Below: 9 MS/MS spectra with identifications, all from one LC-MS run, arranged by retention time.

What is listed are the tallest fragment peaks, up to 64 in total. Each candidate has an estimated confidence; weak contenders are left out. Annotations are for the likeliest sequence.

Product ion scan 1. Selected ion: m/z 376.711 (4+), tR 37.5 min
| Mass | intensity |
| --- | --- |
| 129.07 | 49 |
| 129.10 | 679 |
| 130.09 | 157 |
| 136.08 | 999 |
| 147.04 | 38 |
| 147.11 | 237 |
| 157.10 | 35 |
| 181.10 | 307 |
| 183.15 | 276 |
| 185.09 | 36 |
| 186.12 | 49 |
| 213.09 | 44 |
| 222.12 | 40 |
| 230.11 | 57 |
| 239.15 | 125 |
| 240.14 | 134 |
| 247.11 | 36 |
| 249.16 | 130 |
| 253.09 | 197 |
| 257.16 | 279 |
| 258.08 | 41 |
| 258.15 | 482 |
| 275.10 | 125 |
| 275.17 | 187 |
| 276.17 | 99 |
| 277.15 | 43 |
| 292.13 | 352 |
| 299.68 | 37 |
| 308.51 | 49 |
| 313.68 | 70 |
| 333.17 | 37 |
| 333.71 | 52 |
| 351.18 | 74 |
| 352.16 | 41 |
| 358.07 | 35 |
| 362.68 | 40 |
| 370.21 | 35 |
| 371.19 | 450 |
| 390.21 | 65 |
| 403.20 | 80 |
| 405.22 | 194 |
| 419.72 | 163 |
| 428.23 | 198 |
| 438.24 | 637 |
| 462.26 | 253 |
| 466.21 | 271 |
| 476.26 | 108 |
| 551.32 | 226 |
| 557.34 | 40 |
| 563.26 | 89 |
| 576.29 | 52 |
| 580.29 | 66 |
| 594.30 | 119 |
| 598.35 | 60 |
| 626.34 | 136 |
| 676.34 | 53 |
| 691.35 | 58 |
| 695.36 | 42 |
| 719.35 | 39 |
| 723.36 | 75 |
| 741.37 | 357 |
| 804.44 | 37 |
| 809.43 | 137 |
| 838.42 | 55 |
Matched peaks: 136.08 imm Y; 129.10 y1-H2O; 438.24 y3; 258.15 y2-NH3; 371.19 b6 2+; 741.37 b6; 292.13 internal YQ; 257.16 y2-H2O; 466.21 internal NVHD; 147.11 y1; 551.32 y4; 253.09 internal HD; 275.17 y2; 419.72 b7 2+; 130.09 y1-NH3; 626.34 b5; 249.16 internal IY-CO; 476.26 b8 2+; 276.17 b2; 723.36 b6-H2O; 351.18 internal NVH; 313.68 b5 2+; 390.21 b3; 598.35 a5; 838.42 b7; 213.09 internal DP; 277.15 internal IY; 352.16 internal VHD; 362.68 b6-NH3 2+; 185.09 internal DP-CO
Top candidate: FKNVHDPIIYQK via the M+2 peak [99%]

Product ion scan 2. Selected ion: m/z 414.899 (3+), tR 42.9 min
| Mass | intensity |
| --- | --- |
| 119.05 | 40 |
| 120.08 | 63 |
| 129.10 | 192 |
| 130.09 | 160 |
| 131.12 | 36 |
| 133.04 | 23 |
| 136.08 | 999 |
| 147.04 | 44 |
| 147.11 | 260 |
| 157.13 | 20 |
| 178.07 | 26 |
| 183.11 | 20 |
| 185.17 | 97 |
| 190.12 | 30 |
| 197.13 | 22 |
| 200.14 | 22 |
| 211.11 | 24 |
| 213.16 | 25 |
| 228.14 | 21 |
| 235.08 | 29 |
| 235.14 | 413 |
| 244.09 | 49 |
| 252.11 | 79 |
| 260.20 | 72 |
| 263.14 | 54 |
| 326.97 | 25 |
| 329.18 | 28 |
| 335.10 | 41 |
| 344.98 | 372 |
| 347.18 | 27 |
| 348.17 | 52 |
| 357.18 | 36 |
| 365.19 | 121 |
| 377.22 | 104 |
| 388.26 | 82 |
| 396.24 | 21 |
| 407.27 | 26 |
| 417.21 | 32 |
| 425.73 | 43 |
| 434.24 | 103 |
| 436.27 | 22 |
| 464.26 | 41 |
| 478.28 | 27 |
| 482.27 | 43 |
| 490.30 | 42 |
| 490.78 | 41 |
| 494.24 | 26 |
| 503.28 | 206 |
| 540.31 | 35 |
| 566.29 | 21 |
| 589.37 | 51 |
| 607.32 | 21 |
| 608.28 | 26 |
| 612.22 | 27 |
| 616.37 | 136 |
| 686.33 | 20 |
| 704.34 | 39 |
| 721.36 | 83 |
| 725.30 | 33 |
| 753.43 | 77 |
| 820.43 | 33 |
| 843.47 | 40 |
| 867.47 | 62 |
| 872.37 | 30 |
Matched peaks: 136.08 imm Y; 235.14 a2; 147.11 y1; 503.28 y5; 129.10 y1-H2O; 130.09 y1-NH3; 616.37 y6; 365.19 internal INH; 377.22 y7 2+; 434.24 y8 2+; 185.17 internal VI-CO; 388.26 y4; 252.11 internal NH; 753.43 y7; 260.20 y2; 867.47 y8; 263.14 b2; 244.09 internal N(+0.98)GA; 482.27 y9-NH3 2+; 425.73 y8-NH3 2+; 464.26 internal VINH; 490.78 y9 2+; 357.18 internal IN(+0.98)GA; 540.31 y10 2+; 478.28 internal INHI; 213.16 internal VI; 200.14 internal IN-CO; 228.14 internal IN
Top candidate: YVINHIN(+0.98)GAIK [99%]

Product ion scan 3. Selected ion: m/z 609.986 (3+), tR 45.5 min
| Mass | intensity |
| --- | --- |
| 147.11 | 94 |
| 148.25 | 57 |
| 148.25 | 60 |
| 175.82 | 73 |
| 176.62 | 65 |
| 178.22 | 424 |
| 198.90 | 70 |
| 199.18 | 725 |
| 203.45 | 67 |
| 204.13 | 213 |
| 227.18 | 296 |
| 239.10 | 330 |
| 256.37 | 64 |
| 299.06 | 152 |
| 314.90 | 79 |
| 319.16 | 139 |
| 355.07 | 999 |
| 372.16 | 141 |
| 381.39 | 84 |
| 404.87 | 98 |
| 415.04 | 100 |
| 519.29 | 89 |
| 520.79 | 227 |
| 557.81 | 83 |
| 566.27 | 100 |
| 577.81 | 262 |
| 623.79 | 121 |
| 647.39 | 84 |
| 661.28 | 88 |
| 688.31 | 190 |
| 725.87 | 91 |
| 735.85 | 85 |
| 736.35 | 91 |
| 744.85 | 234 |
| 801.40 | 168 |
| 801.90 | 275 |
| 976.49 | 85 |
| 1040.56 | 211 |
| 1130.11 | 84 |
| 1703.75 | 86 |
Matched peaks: 199.18 a2; 227.18 b2; 801.90 y14 2+ isotope; 744.85 y13 2+; 204.13 y2; 688.31 y12 2+; 801.40 y14 2+; 319.16 y3; 623.79 y11 2+; 566.27 y10 2+; 147.11 y1; 736.35 y13-NH3 2+; 735.85 y13-H2O 2+
Top candidate: IIIIEDNDKNLNNN(+0.98)GK [95%]

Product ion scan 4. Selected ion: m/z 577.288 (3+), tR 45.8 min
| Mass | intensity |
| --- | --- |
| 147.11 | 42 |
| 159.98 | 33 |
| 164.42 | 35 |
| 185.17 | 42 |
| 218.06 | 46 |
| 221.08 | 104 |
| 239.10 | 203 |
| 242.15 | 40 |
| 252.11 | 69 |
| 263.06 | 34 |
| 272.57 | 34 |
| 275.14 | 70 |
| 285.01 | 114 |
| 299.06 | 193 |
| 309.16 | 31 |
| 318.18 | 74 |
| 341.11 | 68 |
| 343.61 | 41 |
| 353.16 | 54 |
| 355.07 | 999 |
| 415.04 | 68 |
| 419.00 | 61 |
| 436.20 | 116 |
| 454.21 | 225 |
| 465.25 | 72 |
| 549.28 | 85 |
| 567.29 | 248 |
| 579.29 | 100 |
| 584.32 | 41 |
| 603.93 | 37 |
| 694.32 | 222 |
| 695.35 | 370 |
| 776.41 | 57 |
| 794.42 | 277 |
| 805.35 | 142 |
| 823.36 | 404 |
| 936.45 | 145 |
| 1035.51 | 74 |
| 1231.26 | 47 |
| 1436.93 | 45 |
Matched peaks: 823.36 y7; 695.35 b6; 794.42 b7; 567.29 b5; 454.21 b4; 694.32 y6; 936.45 y8; 805.35 y7-H2O; 436.20 b4-H2O; 579.29 y5; 549.28 b5-H2O; 318.18 y3; 1035.51 y9; 465.25 y4; 275.14 b5-H2O 2+; 252.11 b2; 776.41 b7-H2O; 353.16 b3; 147.11 y1; 242.15 internal IQ
Top candidate: HNTTIQVIEN(+0.98)NFGNK [95%]

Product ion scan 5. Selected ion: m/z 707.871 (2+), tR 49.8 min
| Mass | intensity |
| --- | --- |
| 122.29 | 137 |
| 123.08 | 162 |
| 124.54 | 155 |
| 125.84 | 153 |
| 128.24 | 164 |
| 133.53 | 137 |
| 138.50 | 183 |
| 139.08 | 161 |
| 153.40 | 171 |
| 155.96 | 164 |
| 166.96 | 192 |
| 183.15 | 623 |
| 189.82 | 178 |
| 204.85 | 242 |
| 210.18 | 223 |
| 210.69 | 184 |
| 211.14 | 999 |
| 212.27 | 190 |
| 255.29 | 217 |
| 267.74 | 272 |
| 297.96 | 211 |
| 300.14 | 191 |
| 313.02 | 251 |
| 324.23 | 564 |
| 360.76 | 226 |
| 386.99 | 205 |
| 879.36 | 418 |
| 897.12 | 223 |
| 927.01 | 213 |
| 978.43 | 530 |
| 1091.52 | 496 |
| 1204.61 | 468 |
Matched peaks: 211.14 b2; 183.15 a2; 324.23 b3; 978.43 y8; 1091.52 y9; 1204.61 y10; 879.36 y7
Top candidate: PLIIVNTNEC(+57.02)NK [90%]

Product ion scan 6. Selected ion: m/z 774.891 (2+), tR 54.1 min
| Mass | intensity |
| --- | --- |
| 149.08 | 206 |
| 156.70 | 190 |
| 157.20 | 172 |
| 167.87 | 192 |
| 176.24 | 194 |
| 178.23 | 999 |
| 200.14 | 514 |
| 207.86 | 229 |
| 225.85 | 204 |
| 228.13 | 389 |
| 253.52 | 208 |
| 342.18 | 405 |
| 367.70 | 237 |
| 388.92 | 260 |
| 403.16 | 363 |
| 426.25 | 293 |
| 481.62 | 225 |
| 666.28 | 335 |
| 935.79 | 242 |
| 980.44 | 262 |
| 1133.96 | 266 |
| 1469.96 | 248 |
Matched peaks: 200.14 a2; 342.18 b3; 228.13 b2; 666.28 y5; 980.44 y8
Top candidate: NINIINTVDQM(+15.99)EK via the M+1 peak [85%]

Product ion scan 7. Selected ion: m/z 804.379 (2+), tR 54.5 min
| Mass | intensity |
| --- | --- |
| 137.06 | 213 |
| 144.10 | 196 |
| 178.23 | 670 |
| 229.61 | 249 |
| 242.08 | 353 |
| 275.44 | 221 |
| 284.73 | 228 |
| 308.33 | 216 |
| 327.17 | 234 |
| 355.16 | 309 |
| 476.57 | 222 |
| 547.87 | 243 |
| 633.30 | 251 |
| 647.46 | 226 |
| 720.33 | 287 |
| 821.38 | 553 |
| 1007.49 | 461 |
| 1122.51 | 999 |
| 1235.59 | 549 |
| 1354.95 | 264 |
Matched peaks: 1122.51 y10; 821.38 y7; 1235.59 y11; 1007.49 y9; 242.08 b3-H2O; 355.16 b4-H2O; 720.33 y6; 633.30 y5
Top candidate: N(+0.98)GSIIDSVTSDTNQR [90%]

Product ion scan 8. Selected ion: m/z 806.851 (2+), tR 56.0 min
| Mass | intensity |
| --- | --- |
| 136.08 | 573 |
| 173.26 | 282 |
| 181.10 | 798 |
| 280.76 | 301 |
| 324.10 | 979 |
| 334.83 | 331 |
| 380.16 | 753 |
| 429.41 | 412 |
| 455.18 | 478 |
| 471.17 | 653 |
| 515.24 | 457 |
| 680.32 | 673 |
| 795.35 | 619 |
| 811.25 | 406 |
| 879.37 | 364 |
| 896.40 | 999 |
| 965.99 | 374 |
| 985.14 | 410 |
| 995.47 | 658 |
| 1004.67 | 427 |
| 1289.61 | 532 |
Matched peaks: 896.40 y9; 324.10 b2; 680.32 y7; 995.47 y10; 471.17 b3; 795.35 y8; 136.08 imm Y; 1289.61 y12; 455.18 internal C(+57.02)FF; 879.37 y9-NH3
Top candidate: YC(+57.02)FFVTN(+0.98)GTSSSNK [90%]

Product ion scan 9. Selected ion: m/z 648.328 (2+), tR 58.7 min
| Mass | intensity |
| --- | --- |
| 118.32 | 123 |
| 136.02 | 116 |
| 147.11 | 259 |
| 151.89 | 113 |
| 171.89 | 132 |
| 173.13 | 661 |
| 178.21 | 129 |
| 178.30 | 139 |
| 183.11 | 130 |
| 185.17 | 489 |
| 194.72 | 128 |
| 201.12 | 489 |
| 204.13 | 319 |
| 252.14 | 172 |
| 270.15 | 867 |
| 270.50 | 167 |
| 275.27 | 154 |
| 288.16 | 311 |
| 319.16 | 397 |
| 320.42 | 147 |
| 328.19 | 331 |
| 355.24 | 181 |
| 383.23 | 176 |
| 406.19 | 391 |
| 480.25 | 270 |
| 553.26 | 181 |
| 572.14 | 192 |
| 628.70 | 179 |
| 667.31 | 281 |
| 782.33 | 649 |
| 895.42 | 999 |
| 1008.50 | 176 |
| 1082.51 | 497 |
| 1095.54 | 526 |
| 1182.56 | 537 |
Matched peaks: 895.42 y8; 270.15 b3-H2O; 173.13 a2; 782.33 y7; 1182.56 y11; 1095.54 y10; 201.12 b2; 319.16 y3; 406.19 y4; 204.13 y2; 288.16 b3; 667.31 y6; 147.11 y1; 553.26 y5; 1008.50 y9; 383.23 b4-H2O; 183.11 b2-H2O
Top candidate: LSSILDNFSN(+0.98)GK [98%]

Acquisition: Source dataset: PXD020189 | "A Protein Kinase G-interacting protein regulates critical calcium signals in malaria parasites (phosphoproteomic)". The sample material stems from Plasmodium berghei ANKA. Sample conditions: strain: ANKA. The proteins had been digested by trypsin. The data come from Orbitrap Fusion Lumos.